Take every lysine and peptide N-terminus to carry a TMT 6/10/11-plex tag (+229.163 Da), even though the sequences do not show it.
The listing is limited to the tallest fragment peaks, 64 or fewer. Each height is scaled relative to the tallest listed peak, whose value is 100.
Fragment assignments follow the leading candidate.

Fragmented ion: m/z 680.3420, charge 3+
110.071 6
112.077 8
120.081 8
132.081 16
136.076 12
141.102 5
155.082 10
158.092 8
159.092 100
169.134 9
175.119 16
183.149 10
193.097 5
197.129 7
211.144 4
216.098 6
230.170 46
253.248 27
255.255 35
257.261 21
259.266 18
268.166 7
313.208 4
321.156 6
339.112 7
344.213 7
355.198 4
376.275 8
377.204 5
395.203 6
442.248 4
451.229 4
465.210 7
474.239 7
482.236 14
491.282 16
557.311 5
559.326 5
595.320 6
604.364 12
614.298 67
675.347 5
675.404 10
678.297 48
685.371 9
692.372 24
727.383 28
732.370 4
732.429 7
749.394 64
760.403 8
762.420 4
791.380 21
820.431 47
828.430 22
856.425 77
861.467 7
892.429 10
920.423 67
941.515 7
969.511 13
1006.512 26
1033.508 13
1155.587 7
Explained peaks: 175.119 (y1 +R) | 395.203 (y3 +GY) | 482.236 (y4 +S) | 595.320 (y5 +L) | 692.372 (y6 +P) | 749.394 (y7 +G) | 820.431 (y8 +A) | 1006.512 (y9 +W) | 377.204 (b1 +M[+15.9949]) | 678.297 (b4 +EGD) | 791.380 (b5 +L) | 920.423 (b6 +E) | 1033.508 (b7 +I) | 158.092 (y1-NH3) | 321.156 (y2-NH3) | 465.210 (y4-NH3) | 675.347 (y6-NH3) | 732.370 (y7-NH3) | 442.248 (b2-CH4SO) | 614.298 (b4-CH4SO) | 727.383 (b5-CH4SO) | 856.425 (b6-CH4SO) | 969.511 (b7-CH4SO) | 1155.587 (b8-CH4SO) | 892.429 (a6) | 155.082 (int(GP)) | 183.149 (int(PL-CO)) | 211.144 (int(PL)) | 268.166 (int(GPL)) | 355.198 (int(GPLS)) | 136.076 (imm. Y) | 159.092 (imm. W) | 230.170 (intact tag)
Top hit: M[+15.9949]EGDLEIWAGPLSGYR (prob. 99%)
Calculated monoisotopic mass: 2038.0033 Da
Precursor mass error: +0.4 ppm
Matched intensity: 71%
Bonds covered: 12 of 15
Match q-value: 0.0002
Neutral mass: 2038.004 Da

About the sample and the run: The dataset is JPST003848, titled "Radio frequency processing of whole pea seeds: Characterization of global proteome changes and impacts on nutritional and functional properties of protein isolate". Sample: Lathyrus oleraceus subsp. oleraceus. Sample details: material: seed protein isolate. Enzyme used for proteolysis: trypsin. Acquired on Q Exactive.